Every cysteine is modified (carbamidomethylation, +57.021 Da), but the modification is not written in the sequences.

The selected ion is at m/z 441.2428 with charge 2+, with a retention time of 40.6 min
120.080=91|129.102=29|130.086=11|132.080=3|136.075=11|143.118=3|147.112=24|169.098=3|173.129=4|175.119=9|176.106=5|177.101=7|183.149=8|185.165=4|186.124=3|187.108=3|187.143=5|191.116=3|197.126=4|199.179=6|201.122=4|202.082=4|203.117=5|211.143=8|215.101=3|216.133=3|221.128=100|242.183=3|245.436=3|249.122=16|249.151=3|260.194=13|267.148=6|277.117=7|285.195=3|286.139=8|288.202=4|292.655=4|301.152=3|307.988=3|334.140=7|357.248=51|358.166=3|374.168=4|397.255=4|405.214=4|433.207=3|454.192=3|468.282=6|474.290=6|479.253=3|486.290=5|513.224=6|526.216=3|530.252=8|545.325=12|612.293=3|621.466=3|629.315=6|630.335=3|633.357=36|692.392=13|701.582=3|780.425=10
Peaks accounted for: 147.112 y1 +K, 260.194 y2 +L, 357.248 y3 +P, 486.290 y4 +E, 633.357 y5 +F, 780.425 y6 +F, 249.122 b2 +TF, 129.102 y1-H2O, 130.086 y1-NH3, 242.183 y2-H2O, 468.282 y4-H2O, 221.128 a2, 183.149 PL-CO internal, 211.143 PL internal, 277.117 FE internal, 374.168 FEP internal, 120.080 imm(F)
Rank 1: TFFEPLK (prob. 0.99)
Calculated monoisotopic mass: 880.4695 Da
Matched intensity: 66%
Source protein: RNA-binding protein sym-2 (sym-2, Q22708)
Species: Caenorhabditis elegans

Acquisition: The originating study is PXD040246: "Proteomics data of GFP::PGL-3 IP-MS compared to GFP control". The origin of the sample is Caenorhabditis elegans. Sample details: material: embryos; treatment: heat stress (26 °C); extract: GFP-Trap immunoprecipitation. Digestion of the proteins employed trypsin. Acquired on Orbitrap Exploris 480 with HCD.